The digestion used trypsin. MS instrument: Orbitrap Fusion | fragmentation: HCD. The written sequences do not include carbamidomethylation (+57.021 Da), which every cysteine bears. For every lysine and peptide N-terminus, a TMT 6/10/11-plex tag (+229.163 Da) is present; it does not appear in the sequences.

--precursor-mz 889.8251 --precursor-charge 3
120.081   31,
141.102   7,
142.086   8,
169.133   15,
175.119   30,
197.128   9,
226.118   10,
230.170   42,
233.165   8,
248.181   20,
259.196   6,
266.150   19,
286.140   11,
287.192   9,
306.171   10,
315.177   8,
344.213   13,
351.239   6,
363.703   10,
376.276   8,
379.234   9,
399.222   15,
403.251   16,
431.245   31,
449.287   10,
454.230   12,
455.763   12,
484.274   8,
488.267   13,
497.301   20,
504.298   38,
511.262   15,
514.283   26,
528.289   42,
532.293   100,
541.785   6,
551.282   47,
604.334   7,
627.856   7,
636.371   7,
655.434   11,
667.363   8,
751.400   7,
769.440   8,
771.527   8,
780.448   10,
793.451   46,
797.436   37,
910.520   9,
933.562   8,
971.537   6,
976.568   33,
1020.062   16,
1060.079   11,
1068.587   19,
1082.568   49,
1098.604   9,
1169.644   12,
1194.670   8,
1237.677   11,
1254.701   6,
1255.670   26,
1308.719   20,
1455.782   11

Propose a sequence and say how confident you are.
GGSTPPALGDLFAGGFPVLRPAGQR
Probability: 99%

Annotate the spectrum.
175.12 (y1), 528.29 (y5), 497.30 (y9 2+), 1254.70 (y12), 627.86 (y12 2+), 793.45 (y15 2+), 971.54 (y19 2+), 1020.06 (y20 2+), 1068.59 (y21 2+), 287.19 (b1), 344.21 (b2), 431.25 (b3), 532.29 (b4), 797.44 (b7), 910.52 (b8), 1082.57 (b10), 511.26 (y5-NH3), 667.36 (y6-NH3), 780.45 (y7-NH3), 976.57 (y9-NH3), 1237.68 (y12-NH3), 1308.72 (y13-NH3), 1455.78 (y14-NH3), 1060.08 (y21-NH3 2+), 514.28 (b4-H2O), 259.20 (a1), 403.25 (a3), 504.30 (a4), 769.44 (a7), 169.13 (int(PV-CO)), 197.13 (int(PV)), 226.12 (int(PAG)), 266.15 (int(PPA)), 286.14 (int(STP)), 379.23 (int(PPAL)), 399.22 (int(LGDL)), 454.23 (int(PALGD)), 551.28 (int(PPALGD)), 120.08 (immonium F), 230.17 (cleaved tag)

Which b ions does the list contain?
b1, b2, b3, b4, b7, b8 and b10.

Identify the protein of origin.
WAS/WASL-interacting protein family member 3 (Wipf3, Q9Z0G8), residues 92 to 116.

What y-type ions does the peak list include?
y1, y5, y9, y12, y15, y19, y20 and y21.